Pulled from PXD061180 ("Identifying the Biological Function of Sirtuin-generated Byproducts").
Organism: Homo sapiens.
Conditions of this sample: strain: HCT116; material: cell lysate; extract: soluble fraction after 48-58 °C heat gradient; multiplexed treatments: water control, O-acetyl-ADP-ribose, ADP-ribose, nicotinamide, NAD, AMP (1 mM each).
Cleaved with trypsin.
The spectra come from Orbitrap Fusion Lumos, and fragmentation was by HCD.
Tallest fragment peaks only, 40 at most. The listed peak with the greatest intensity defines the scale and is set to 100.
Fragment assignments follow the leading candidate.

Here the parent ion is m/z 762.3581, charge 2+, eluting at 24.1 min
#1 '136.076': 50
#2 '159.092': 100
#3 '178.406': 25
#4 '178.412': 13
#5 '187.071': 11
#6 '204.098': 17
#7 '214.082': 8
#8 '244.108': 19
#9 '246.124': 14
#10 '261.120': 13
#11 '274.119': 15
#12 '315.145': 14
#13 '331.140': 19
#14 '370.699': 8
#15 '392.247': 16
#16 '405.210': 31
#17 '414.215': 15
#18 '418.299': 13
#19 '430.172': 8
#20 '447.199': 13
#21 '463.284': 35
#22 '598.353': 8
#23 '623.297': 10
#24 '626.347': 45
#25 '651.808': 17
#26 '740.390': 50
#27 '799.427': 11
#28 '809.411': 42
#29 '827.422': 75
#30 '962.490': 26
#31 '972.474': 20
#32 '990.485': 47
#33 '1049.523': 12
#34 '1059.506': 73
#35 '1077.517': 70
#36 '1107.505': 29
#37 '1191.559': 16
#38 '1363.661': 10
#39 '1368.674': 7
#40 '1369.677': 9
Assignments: y2+ = 204.10, y3+ = 261.12, y4+ = 447.20, b1+ = 392.25, b2+ = 463.28, b3+ = 626.35, b4+ = 740.39, b5+ = 827.42, b6+ = 990.49, b7+ = 1077.52, y2-NH3+ = 187.07, y4-NH3+ = 430.17, b5-H2O+ = 809.41, b6-H2O+ = 972.47, b7-H2O+ = 1059.51, a3+ = 598.35, a5+ = 799.43, a6+ = 962.49, a7+ = 1049.52, internal-WG = 244.11, internal-SW-CO = 246.12, internal-SW = 274.12, internal-WGA = 315.15, internal-SWG = 331.14, Y immonium = 136.08, W immonium = 159.09
Top candidate: [TMTpro]-SAYNSYSWGAN (confidence 99%)
Modifications: a TMTpro tag on the N-terminus
Formula: C62[13C]7H95N15[15N]2O22
Theoretical neutral mass: 1522.7013 Da
Error: +0.2 ppm
Bond coverage: 9 of 10
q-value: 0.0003
From protein: Ubiquitin-associated protein 2-like (UBAP2L, Q14157)
Location: 1077-1087
Measured neutral mass: 1522.702 Da